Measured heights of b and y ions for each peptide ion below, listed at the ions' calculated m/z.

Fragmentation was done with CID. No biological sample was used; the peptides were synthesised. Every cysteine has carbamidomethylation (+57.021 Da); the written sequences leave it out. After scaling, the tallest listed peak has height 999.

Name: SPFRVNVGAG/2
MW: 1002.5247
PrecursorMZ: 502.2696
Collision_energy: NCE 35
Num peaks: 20
147.076 20 y2+
185.092 20 b2+
204.098 90 y3+
303.166 80 y4+
332.160 10 b3+
351.190 10 b6++
400.724 120 b7++
410.227 40 y8++
417.209 40 y5+
429.235 130 b8++
458.754 70 y9++
464.754 999 b9++
488.262 80 b4+
516.278 30 y6+
587.330 70 b5+
672.379 40 y7+
701.373 160 b6+
800.441 410 b7+
819.447 60 y8+
857.463 180 b8+

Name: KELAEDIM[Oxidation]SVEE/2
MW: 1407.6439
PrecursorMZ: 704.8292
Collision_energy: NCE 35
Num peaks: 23
258.145 30 b2+
277.103 170 y2+
371.229 50 b3+
376.171 40 y3+
442.266 90 b4+
463.203 130 y4+
473.731 10 b8++
517.247 40 b9++
566.781 130 b10++
571.309 270 b5+
610.239 180 y5+
631.303 799 b11++
686.336 170 b6+
723.323 40 y6+
799.420 260 b7+
838.350 100 y7+
946.455 320 b8+
967.392 60 y8+
1033.487 100 b9+
1038.430 60 y9+
1132.555 999 b10+
1151.514 30 y10+
1261.598 110 b11+

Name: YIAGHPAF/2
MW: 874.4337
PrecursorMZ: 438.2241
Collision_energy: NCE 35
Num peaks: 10
166.086 10 y1+
277.155 330 b2+
334.176 30 y3+
348.192 30 b3+
355.685 30 b7++
528.257 60 y5+
542.272 30 b5+
599.294 999 y6+
710.362 30 b7+
712.378 20 y7+

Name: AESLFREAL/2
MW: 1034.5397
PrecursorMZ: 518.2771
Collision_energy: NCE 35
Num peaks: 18
201.087 370 b2+
203.139 70 y2+
288.119 120 b3+
332.182 40 y3+
352.690 20 b6++
401.203 140 b4+
417.211 30 b7++
418.237 160 y7++
452.730 979 b8++
482.759 40 y8++
488.283 270 y4+
548.271 70 b5+
635.351 649 y5+
704.373 230 b6+
748.435 180 y6+
833.415 220 b7+
835.467 999 y7+
904.452 539 b8+

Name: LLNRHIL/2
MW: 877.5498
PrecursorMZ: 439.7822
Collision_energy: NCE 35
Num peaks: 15
227.175 50 b2+
245.186 100 y2+
249.163 20 b4++
269.677 10 y4++
317.693 230 b5++
326.698 90 y5++
374.235 999 b6++
382.245 30 y3+
383.240 460 y6++
497.319 40 b4+
538.346 30 y4+
634.378 539 b5+
652.389 260 y5+
747.462 20 b6+
765.473 30 y6+